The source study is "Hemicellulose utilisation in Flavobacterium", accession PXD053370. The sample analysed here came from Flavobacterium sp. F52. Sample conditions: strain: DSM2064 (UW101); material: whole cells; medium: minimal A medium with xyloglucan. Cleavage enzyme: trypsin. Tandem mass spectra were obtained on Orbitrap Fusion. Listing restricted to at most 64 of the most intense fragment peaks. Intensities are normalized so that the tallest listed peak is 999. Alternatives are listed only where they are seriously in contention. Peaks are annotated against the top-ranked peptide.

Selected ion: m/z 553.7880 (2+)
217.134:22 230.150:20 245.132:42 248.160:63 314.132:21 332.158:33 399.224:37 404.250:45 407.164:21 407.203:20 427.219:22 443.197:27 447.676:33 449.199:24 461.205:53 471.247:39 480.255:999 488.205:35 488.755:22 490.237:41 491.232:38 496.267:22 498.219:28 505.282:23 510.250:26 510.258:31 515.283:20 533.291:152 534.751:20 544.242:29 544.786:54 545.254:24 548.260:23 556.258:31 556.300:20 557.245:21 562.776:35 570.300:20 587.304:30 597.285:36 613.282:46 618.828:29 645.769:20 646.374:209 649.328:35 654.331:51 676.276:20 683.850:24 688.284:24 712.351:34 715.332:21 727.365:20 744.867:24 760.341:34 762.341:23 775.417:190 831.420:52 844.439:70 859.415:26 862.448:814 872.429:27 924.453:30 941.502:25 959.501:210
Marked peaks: y2 +TK = 248.16 | y4 +GV = 404.25 | y5 +E = 533.29 | y6 +I = 646.37 | y7 +E = 775.42 | y8 +S = 862.45 | y9 +P = 959.50 | y9^2+ = 480.26 | b3 +FPS = 332.16 | b4 +E = 461.21 | b7 +IEG = 760.34 | b8 +V = 859.42 | y2-18 = 230.15 | y5-18 = 515.28 | y8-18 = 844.44 | y9-18^2+ = 471.25 | a2 = 217.13 | a8 = 831.42 | prec-18^2+ = 544.79 | int PSE = 314.13 | int IEGV = 399.22 | int PSEI = 427.22 | int PSEIE = 556.26 | int PSEIEG = 613.28
Proposed peptide: FPSEIEGVTK
Confidence in the match: 0.99
Modified residues: none
Monoisotopic mass: 1105.5655 Da
Neutral mass: 1105.561 Da
Residues the ladder does not order: T9-K10